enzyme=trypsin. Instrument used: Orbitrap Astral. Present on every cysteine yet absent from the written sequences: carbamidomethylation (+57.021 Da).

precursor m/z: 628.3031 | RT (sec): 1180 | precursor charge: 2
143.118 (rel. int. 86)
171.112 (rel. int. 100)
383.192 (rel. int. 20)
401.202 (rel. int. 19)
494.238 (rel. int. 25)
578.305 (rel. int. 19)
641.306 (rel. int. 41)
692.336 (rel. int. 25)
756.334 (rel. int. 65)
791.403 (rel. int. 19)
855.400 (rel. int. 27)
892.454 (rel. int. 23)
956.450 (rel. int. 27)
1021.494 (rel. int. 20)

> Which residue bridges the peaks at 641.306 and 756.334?
The observed gap, 115.028, agrees with the residue mass of aspartate (D), 115.027.

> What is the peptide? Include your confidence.
- AVETVDFM[Oxidation]TAR (secure, 99%)

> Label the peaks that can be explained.
b2+ (171.112), a2+ (143.118), y6+ (756.334), y5+ (641.306), y7+ (855.400), y8+ (956.450), y4+ (494.238), y6-CH4SO+ (692.336), y8-CH4SO+ (892.454), y9-CH4SO+ (1021.494), b4-H2O+ (383.192), b4+ (401.202), y7-CH4SO+ (791.403)

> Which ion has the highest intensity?
What appears at m/z 171.112 is b2+, namely the first 2 residues (AV), charge 1+.

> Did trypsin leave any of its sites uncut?
No missed sites.